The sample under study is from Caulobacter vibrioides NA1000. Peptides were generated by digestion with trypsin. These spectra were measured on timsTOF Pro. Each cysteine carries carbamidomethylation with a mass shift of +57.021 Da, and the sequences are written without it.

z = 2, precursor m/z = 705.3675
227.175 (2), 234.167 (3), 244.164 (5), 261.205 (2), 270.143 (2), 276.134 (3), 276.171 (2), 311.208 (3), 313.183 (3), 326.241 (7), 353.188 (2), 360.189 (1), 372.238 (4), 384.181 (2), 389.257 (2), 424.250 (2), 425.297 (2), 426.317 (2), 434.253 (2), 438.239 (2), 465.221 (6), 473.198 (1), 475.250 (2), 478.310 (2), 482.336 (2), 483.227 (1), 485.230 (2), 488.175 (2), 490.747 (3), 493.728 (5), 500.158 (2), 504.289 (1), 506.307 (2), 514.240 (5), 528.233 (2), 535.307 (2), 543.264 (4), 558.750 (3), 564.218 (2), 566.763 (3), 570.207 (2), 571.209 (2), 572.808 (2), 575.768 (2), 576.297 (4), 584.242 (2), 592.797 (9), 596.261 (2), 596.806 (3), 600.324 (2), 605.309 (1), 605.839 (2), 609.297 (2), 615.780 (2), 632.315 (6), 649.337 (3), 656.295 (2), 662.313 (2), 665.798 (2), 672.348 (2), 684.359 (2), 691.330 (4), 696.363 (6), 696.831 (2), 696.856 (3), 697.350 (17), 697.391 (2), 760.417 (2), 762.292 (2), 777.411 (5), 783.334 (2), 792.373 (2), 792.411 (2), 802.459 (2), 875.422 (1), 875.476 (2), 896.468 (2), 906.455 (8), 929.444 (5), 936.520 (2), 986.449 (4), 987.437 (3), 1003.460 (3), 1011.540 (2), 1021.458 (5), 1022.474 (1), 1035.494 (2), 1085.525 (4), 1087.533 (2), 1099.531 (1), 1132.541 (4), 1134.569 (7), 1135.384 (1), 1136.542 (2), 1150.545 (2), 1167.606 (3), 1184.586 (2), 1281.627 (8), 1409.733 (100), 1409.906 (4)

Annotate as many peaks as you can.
[(434.253, "y4"), (535.307, "y5 +T"), (777.411, "y8 +GAN"), (906.455, "y9 +E"), (1134.569, "y11 +ID"), (1281.627, "y12 +F"), (276.171, "b2 +KF"), (389.257, "b3 +I"), (504.289, "b4 +D"), (875.422, "b8"), (1150.545, "b11 +TSS"), (575.768, "b11++"), (632.315, "b12++ +L"), (1003.460, "y10-H2O"), (672.348, "b6-H2O"), (1132.541, "b11-H2O"), (566.763, "b11-H2O++"), (696.363, "precursor-H2O++"), (696.856, "precursor-NH3++"), (1409.733, "precursor")]

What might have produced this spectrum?
KFIDEGANTSSLK [secure]
Likely interfering peptide: IIVVGHTDTSGSPK [z=2] - b2 227.175, y2 244.164, y5 475.250, b5 482.336, y6 576.297, y7 691.330, y8 792.373, b9 936.520, y10 986.449, y11 1085.525, b12 1167.606, y12 1184.586